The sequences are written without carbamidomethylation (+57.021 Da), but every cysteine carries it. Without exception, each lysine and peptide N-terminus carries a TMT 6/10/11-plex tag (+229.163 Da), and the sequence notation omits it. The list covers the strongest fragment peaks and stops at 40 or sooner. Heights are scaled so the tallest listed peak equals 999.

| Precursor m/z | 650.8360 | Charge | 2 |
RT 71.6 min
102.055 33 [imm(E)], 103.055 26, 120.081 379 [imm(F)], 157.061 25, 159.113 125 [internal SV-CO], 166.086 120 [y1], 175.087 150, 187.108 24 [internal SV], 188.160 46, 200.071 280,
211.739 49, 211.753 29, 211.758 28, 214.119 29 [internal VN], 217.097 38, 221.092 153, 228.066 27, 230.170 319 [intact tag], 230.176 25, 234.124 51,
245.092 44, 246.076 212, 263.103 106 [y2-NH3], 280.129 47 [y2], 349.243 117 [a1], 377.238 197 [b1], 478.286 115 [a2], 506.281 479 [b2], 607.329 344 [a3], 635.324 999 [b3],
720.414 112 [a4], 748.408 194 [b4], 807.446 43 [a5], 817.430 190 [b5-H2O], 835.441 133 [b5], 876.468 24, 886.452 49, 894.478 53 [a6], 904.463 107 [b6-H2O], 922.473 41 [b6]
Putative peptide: FEEISSVNF (very strong, 99%)
Calculated mass: 1299.6550 Da; Error: +1.9 ppm; Cleavages seen: 8 of 8; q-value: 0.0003; Organism: Drosophila melanogaster; Measured neutral mass: 1299.657 Da; Peptide ends: one end was not made by the enzyme; Stretches of unproven order: none

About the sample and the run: Taxon: Drosophila melanogaster. Sample conditions: material: whole embryos; time: 3-5 h after egg laying (post-MZT); extract: iPOND streptavidin pull-down of EdU-labelled nascent chromatin; multiplexed conditions: EdU pulse and thymidine chase replicates. The peptides result from digestion with trypsin. Precursors were fragmented using HCD.